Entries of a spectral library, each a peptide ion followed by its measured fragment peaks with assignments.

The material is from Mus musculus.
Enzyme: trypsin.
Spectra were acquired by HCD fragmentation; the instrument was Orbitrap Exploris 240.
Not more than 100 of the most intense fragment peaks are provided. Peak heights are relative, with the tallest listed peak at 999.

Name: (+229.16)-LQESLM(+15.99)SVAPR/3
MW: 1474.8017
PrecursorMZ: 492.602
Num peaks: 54
110.025 66
110.070 238
112.086 92 Imm-R-NH3
115.085 81
141.100 155
144.551 72
151.377 75
155.115 84
158.090 95 y1-NH3
164.264 73
175.116 310 y1
187.105 89 internal-SV
189.026 67
199.068 69
200.136 76
228.104 222
230.166 373 whole tag
255.141 432 y2-NH3
264.520 68
272.168 307 y2
297.668 73
315.254 94 a1
326.177 94 y3-NH3
330.815 71
343.204 589 y3
343.249 539 b1
360.276 135
376.270 140
377.730 121
442.271 340 y4
464.903 75
471.305 717 b2
529.301 928 y5
532.314 71
539.285 159
572.350 220 a3
585.313 259
600.346 997 b3
612.336 945 y6-CH4SO
617.872 102
658.323 113 y6-H2O
659.383 366 a4
669.367 510 b4-H2O
676.332 188 y6
687.376 999 b4
725.418 136 y7-CH4SO
747.003 74
758.405 85
772.462 146 a5
782.445 150 b5-H2O
800.458 310 b5
915.884 74
941.498 72
1001.311 83
Chance of being right: 99%

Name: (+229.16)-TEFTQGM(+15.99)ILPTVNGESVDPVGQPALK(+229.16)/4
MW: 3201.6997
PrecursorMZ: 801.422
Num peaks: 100
110.070 24
120.079 66 Imm-F
124.037 27
136.074 65
141.100 55 internal-PA-CO
158.090 22 internal-QG-CO
159.089 31
159.111 27
169.094 77 internal-PA
169.131 151 internal-PV-CO
171.110 59 internal-PT-CO
172.069 40 internal-NG
176.157 22
181.094 91 internal-PT-H2O
185.089 22 internal-DP-CO
186.085 61 internal-QG
187.068 27 internal-GE
197.126 72 internal-PV
199.105 61 internal-PT
205.061 50 internal-GM(+15.99)
213.084 46 internal-DP
228.108 45
230.166 181 whole tag
248.177 35
254.146 31 internal-PVG
271.172 52
280.161 52 internal-PTV-H2O
298.171 25 internal-PTV
301.109 31 internal-NGE
302.130 21 internal-SVD
312.150 23 internal-VDP
329.223 113 y4++
345.681 61
355.156 28
376.270 368 y1
382.203 73 internal-PVGQ
384.246 35
395.186 23
409.710 60
412.212 33 internal-PTVN
418.715 28
424.176 22
438.220 40
447.225 303
447.250 21
452.171 25
460.254 50 b2
475.337 42
489.352 249 y2
505.310 23
511.738 48
519.822 33 y8++
520.741 88
531.287 52
560.388 192 y3
580.261 25
581.247 27
589.377 168
598.273 32 internal-PTVNGE
602.231 25
607.318 117 b3
650.268 33
656.439 26
657.439 999 y4
658.397 43
667.293 40
685.304 25
690.354 52 b4-H2O
704.401 74
708.364 141 b4
749.351 27
768.471 29 y5-NH3
783.445 38
784.447 67
785.435 23
785.496 35 y5
808.428 32 a5
818.414 27 b5-H2O
825.491 60 y6-NH3
836.421 136 b5
842.517 208 y6
881.390 25
882.378 30
893.442 332 b6
899.393 117
948.481 38
976.476 146 b7-CH4SO
1038.634 159 y8
1040.474 338 b7
1089.558 64 b8-CH4SO
1090.559 76 b8-CH4SO isotope
1125.565 29 a8
1126.562 32 a8 isotope
1153.559 121 b8
1153.658 38 y9
1154.665 43 y9 isotope
1202.649 60 b9-CH4SO
1203.644 66 b9-CH4SO isotope
1266.635 112 b9
1267.641 119 b9 isotope
Chance of being right: 99%

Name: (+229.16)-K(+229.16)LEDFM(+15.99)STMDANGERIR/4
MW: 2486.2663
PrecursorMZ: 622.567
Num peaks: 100
110.070 539
112.085 93 Imm-R-NH3
115.085 60
120.079 276 Imm-F
136.074 120
159.089 142
173.126 82
175.116 424 y1
183.146 71
202.887 53
222.652 120 y3++
228.107 175
230.166 605 whole tag
248.176 358
272.188 53
288.198 101 y2
336.757 82
345.948 56
350.755 63 b2++
358.259 105
364.189 59 y6-NH3++
376.270 307
378.206 56
408.222 999 y7++
415.275 106 b3++
424.279 56
436.796 165
458.789 138
462.257 107
465.733 74 y8++
472.787 916 b4++
489.353 57
494.243 68
497.286 60
513.329 63
517.270 67
526.309 79
528.799 64
531.254 58 y9++
532.323 698
542.253 79
546.320 344 b5++
550.282 58
581.776 88 y10++
587.275 63
587.838 187
595.564 94
595.809 176
597.799 71
601.344 425
602.060 125
602.310 112
606.564 695 parent-CH4SO++++
606.815 912 parent-CH4SO++++ isotope
612.291 61
613.331 261 y5-NH3
617.355 63
619.311 88
619.839 76 b6++
625.289 103 y11++
629.278 58
631.355 161
638.281 96
654.350 70 b7-H2O++
658.876 69
663.362 88
666.365 79
666.809 136
672.871 150
676.874 75
681.876 118
692.328 74
703.165 55
704.391 73
710.890 63
711.140 230
711.389 194
727.370 115 y6-NH3
732.030 59
740.341 137
740.841 164
755.711 146
756.042 488
765.394 89
777.384 75
786.441 78
787.444 98
798.409 129 y7-NH3
804.908 171
815.436 76 y7
822.949 83
823.453 107
824.456 117
850.443 60
913.433 181 y8-NH3
1090.649 57
1163.705 62
1307.503 56
1981.864 61
2434.206 63
Chance of being right: 99%

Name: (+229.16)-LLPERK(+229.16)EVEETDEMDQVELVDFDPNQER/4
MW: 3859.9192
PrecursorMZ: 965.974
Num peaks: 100
110.070 28
120.079 49 Imm-F
138.053 28
175.116 99 y1
204.083 17
212.099 20 internal-PN
215.135 22 internal-EL-CO
228.106 60
229.114 23 internal-EV
230.166 65 whole tag
243.130 16 internal-EL
244.089 33 internal-DQ
248.177 39
304.157 17 y2
322.156 17 y5++
343.249 64 b1
376.270 41
414.283 16
432.213 23 y3
456.331 55 b2
529.229 20 y4-NH3
546.254 22 y4
558.298 18
561.325 51 b10+++
601.346 16
609.257 17
609.354 17
625.295 22 y5-H2O
626.278 71 y5-NH3
633.349 275 b12+++
643.268 17
643.305 999 y5
648.912 17
662.910 38 b7++
667.031 27
667.364 39
676.361 194 b13+++
682.422 24 b4
710.709 17
720.042 47 b14+++
726.047 15
741.302 16 y6-NH3
746.431 27
752.380 23
758.049 17
758.330 54 y6
758.383 622 b15+++
764.057 249
768.448 23 b9-NH3++
776.964 35 b9++
786.069 20
791.738 170
795.060 19
795.398 43
800.736 18
801.068 344 b16+++
801.457 15
819.088 23
827.489 16
828.421 15
834.093 56 b17+++
841.483 47 b10++
871.429 17
877.105 29 b18+++
877.438 80 b18+++ isotope
892.006 33 b11++
905.393 120 y7
949.519 246 b12++
1000.045 43
1014.038 162 b13++
1020.419 232 y8
1058.513 45
1060.016 53
1066.069 16
1079.560 52 b14++
1101.076 20
1119.488 169 y9
1122.545 31
1128.068 16 b15-H2O++
1128.559 36 b15-NH3++
1136.828 15
1137.070 331 b15++
1145.587 24
1146.084 56
1165.436 15
1179.090 17
1187.104 49
1192.097 23 b16-H2O++
1201.098 171 b16++
1232.570 85 y10
1236.597 17
1250.642 15 b17++
1251.126 26
1303.652 15
1315.153 70 b18++
1343.602 20 y11-H2O
1361.605 86 y11
1460.674 34 y12
2727.805 17
3566.920 18
Chance of being right: 99%